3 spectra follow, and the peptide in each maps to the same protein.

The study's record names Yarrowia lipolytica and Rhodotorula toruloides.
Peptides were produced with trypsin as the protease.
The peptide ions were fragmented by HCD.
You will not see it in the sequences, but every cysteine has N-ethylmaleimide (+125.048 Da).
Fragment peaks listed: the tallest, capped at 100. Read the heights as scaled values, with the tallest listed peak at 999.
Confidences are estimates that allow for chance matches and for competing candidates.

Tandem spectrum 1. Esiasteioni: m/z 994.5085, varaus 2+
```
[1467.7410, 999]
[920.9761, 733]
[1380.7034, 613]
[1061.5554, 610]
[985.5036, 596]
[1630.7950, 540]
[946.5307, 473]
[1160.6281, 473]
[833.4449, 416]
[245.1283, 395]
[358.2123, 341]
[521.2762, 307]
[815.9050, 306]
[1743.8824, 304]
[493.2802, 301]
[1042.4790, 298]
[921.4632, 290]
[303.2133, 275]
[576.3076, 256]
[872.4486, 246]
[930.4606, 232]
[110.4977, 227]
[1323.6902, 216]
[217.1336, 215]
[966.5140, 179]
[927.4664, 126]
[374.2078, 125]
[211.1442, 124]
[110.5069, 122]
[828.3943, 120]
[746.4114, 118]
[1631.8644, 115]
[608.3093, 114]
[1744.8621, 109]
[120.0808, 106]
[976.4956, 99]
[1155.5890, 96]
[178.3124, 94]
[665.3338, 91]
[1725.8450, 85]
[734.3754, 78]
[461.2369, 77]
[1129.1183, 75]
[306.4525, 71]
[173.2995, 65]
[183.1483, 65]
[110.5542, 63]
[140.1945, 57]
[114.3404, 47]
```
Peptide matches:
#1 FPLYSGYVDISGISADRK (high)
Annotation: y2+ +RK at 303.2133; y5+ +SAD at 576.3076; y7+ +GI at 746.4114; y8+ +S at 833.4449; y9+ +I at 946.5307; y10+ +D at 1061.5554; y11+ +V at 1160.6281; y12+ +Y at 1323.6902; y13+ +G at 1380.7034; y14+ +S at 1467.7410; y14++ at 734.3754; y15+ +Y at 1630.7950; y15++ at 815.9050; y16+ +L at 1743.8824; y16++ at 872.4486; y17++ +P at 920.9761; b2+ +FP at 245.1283; b3+ +L at 358.2123; b4+ +Y at 521.2762; b5+ +S at 608.3093; b6+ +G at 665.3338; b7+ +Y at 828.3943; b8+ +V at 927.4664; b9+ +D at 1042.4790; b17++ at 921.4632; a2+ at 217.1336; a4+ at 493.2802; p-H2O++ at 985.5036; PL-CO internal at 183.1483; PL internal at 211.1442; PLY internal at 374.2078; PLYS internal at 461.2369; imm F at 120.0808

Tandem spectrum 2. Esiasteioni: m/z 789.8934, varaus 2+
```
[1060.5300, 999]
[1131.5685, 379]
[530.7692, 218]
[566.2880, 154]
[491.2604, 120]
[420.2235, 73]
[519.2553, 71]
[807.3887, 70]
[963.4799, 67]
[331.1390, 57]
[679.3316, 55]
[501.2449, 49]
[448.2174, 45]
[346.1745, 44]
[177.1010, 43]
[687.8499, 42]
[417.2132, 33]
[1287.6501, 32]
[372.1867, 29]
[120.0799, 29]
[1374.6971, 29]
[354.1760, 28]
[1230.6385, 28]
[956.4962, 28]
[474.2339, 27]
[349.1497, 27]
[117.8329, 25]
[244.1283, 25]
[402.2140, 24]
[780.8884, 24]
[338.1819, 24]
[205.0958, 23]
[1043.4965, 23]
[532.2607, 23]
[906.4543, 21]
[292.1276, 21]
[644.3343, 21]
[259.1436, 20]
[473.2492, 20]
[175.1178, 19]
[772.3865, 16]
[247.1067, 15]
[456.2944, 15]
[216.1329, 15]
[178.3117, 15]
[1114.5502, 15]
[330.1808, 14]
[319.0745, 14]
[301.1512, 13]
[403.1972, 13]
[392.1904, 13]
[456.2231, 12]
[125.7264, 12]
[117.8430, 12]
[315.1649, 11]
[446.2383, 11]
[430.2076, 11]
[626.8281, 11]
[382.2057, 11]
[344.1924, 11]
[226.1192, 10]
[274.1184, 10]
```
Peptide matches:
#1 GFSGVAPGVQFGHYR (high)
Annotation: y1+ +R at 175.1178; y2+ +Y at 338.1819; y4+ +GH at 532.2607; y5+ +F at 679.3316; y6+ +Q at 807.3887; y7+ +V at 906.4543; y8+ +G at 963.4799; y9+ +P at 1060.5300; y9++ at 530.7692; y10+ +A at 1131.5685; y10++ at 566.2880; y11+ +V at 1230.6385; y12+ +G at 1287.6501; y12++ at 644.3343; y13+ +S at 1374.6971; y13++ at 687.8499; b2+ +GF at 205.0958; b3+ +S at 292.1276; b4+ +G at 349.1497; b5+ +V at 448.2174; b6+ +A at 519.2553; b9+ +PGV at 772.3865; y9-NH3+ at 1043.4965; y10-NH3+ at 1114.5502; b3-H2O+ at 274.1184; b4-H2O+ at 331.1390; b5-H2O+ at 430.2076; b6-H2O+ at 501.2449; a2+ at 177.1010; a5+ at 420.2235; a6+ at 491.2604; p-H2O++ at 780.8884; APG internal at 226.1192; SGV internal at 244.1283; SGVA internal at 315.1649; PGVQ internal at 382.2057; imm F at 120.0799

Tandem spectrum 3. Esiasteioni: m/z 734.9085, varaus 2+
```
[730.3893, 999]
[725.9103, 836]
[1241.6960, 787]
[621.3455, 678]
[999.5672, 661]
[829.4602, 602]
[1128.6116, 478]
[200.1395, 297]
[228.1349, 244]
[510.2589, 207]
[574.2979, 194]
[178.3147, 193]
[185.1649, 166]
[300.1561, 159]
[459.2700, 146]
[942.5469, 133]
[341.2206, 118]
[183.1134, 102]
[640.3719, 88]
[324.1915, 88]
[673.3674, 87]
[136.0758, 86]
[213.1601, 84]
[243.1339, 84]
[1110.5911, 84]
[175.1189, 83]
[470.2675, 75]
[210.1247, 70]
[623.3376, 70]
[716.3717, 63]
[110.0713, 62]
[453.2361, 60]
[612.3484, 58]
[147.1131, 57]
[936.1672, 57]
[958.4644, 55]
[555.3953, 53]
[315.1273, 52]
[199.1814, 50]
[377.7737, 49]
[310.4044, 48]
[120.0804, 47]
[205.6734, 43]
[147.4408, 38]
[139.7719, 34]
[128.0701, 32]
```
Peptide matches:
#1 QVLEGLVGVDGVQR (high)
Annotation: y1+ +R at 175.1189; y4+ +GVQ at 459.2700; y5+ +D at 574.2979; y6+ +V at 673.3674; y7+ +G at 730.3893; y8+ +V at 829.4602; y9+ +L at 942.5469; y10+ +G at 999.5672; y11+ +E at 1128.6116; y12+ +L at 1241.6960; y12++ at 621.3455; b2+ +QV at 228.1349; b3+ +L at 341.2206; b4+ +E at 470.2675; b6+ +GL at 640.3719; y11-H2O+ at 1110.5911; y12-H2O++ at 612.3484; b2-H2O+ at 210.1247; b3-NH3+ at 324.1915; b4-NH3+ at 453.2361; b5-NH3+ at 510.2589; b6-NH3+ at 623.3376; a2+ at 200.1395; p-H2O++ at 725.9103; VL-CO internal at 185.1649; VL internal at 213.1601; LE internal at 243.1339; LEG internal at 300.1561

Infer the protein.
BY PROTMAP: gi|472583157|gb|EMS20811.1| subtilisin-like protease [Rhodosporidium toruloides NP11] gi|647397380|emb|CDR40356.1| RHTO0S05e02190g1_1 [Rhodosporidium toruloides] (FGENESH: predicted gene_6.449, A0A0K3CKB9, Rhodotorula toruloides).

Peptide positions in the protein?
QVLEGLVGVDGVQR (135-148), GFSGVAPGVQFGHYR (290-304), FPLYSGYVDISGISADRK (770-787).

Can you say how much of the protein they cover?
Sequence coverage: 47/1009 residues, 5%.